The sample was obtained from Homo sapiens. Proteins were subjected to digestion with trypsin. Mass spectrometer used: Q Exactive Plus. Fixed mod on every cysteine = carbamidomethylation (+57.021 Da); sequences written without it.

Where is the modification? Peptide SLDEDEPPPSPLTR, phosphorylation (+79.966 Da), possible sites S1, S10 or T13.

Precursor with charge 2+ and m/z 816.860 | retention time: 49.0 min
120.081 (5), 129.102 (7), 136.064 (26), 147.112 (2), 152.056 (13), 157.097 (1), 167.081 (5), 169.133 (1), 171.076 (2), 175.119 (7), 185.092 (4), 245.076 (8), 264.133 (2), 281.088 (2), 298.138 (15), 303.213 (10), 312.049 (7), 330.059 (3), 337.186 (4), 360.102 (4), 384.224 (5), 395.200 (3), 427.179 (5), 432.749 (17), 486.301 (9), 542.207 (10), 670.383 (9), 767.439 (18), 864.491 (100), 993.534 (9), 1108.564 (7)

The modification must be on S1, not on S10, to fit y8++ at 432.749, y7 at 767.439 and y8 at 864.491. Fits S1, not T13: y8++ at 432.749, y7 at 767.439 and y8 at 864.491. The site of modification is S1; the peptide is S[Phospho]LDEDEPPPSPLTR.

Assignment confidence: 0.99
Fragment assignments:
| m/z | ion |
|---|---|
| 157.097 | internal PS-CO |
| 167.081 | internal PS-H2O |
| 175.119 | y1 |
| 185.092 | internal PS |
| 245.076 | internal DE |
| 281.088 | b2 |
| 298.138 | b3-H3PO4 |
| 360.102 | internal DED |
| 384.224 | y7++ |
| 427.179 | b4-H3PO4 |
| 432.749 | y8++ |
| 486.301 | y4 |
| 542.207 | b5-H3PO4 |
| 670.383 | y6 |
| 767.439 | y7 |
| 864.491 | y8 |
| 993.534 | y9 |
| 1108.564 | y10 |